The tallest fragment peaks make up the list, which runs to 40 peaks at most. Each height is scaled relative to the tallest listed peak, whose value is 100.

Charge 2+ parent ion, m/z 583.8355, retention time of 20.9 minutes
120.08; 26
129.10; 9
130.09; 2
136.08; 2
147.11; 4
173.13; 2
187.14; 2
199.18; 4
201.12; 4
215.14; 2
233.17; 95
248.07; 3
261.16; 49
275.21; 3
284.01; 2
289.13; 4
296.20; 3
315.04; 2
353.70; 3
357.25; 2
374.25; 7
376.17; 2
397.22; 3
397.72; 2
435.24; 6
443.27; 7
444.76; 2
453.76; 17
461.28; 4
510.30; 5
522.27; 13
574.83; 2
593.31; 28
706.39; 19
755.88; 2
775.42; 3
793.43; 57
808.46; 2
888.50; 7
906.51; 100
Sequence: FILSLASC[+57.0215]KK
Conf.: 0.99
Molecular formula: C53H91N13O14S | Precursor error: +3.0 ppm | Matched intensity: 95% | Cleavages seen: 9 of 9 | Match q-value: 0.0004 | From protein: RNA cytidine acetyltransferase (NAT10, Q9H0A0) | Species: Homo sapiens | Observed mass: 1165.656 Da
Peak identities: {"120.08": "F immonium", "129.10": "y(1)-H2O", "130.09": "y(1)-NH3", "147.11": "y(1)", "173.13": "int LS-CO", "201.12": "int LS", "233.17": "a(2)", "248.07": "int SC[+57.0215]", "261.16": "b(2)", "275.21": "y(2)", "289.13": "int C[+57.0215]K", "353.70": "y(6)++", "374.25": "b(3)", "376.17": "int SC[+57.0215]K", "397.22": "y(7)++", "435.24": "y(3)", "443.27": "b(4)-H2O", "444.76": "y(8)-H2O++", "453.76": "y(8)++", "461.28": "b(4)", "510.30": "y(9)++", "522.27": "y(4)", "574.83": "precursor-H2O++", "593.31": "y(5)", "706.39": "y(6)", "775.42": "y(7)-H2O", "793.43": "y(7)", "888.50": "y(8)-H2O", "906.51": "y(8)"}

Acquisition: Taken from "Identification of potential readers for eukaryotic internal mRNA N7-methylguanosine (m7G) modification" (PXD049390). The material is from Homo sapiens. Sample conditions: strain: HepG2; material: cell lysate; extract: biotinylated RNA probe streptavidin pull-down; fraction: gel band 03. Proteins were subjected to digestion with trypsin. The measurements were made on Orbitrap Fusion Lumos.